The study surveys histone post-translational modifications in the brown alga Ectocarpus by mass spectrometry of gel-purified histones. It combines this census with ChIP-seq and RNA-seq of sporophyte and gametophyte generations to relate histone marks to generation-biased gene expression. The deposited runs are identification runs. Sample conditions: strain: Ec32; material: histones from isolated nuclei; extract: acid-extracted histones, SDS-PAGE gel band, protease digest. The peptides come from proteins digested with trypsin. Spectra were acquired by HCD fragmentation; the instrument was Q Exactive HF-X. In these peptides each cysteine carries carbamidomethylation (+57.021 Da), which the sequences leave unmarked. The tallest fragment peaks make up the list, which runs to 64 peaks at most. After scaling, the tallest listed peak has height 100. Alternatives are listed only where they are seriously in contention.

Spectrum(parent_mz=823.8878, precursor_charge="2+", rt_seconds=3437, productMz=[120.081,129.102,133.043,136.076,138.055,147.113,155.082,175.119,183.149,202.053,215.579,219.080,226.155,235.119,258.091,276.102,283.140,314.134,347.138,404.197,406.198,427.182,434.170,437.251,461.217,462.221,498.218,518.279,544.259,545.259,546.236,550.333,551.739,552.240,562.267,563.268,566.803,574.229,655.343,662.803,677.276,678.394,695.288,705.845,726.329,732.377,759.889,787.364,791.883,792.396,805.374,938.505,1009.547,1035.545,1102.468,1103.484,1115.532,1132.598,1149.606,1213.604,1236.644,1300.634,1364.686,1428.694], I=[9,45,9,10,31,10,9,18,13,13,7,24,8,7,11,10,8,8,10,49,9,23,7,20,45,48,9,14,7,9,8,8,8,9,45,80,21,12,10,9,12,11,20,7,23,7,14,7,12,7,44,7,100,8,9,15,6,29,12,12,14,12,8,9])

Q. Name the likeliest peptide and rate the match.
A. AM(ox)QSGM(ox)PSFQIYVR
Confidence: confident

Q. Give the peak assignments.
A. [(120.081, "immonium F"), (136.076, "immonium Y"), (155.082, "b_2-CH4SO+"), (175.119, "y_1+"), (219.080, "b_2+"), (283.140, "b_3-CH4SO+"), (347.138, "b_3+"), (434.170, "b_4+"), (437.251, "y_3+"), (550.333, "y_4+"), (574.229, "b_6-CH4SO+"), (678.394, "y_5+"), (705.845, "y_12-H2O++"), (791.883, "precursor-CH4SO++"), (1009.547, "y_8+"), (1149.606, "y_10-CH4SO+"), (1213.604, "y_10+"), (1236.644, "y_11-CH4SO+"), (1300.634, "y_11+"), (1428.694, "y_12+")]

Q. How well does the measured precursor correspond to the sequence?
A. The m/z calculates to 823.8869, so the error is +1.1 ppm.

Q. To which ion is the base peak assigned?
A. You are looking at y_8+ at m/z 1009.547, which corresponds to the last 8 residues (PSFQIYVR), charge 1+.

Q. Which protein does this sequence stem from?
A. Uncharacterized protein (Esi_0245_0008, D7FT52), residues 92 to 105.

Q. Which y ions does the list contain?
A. y1, y3, y4, y5, y8, y10, y11 and y12.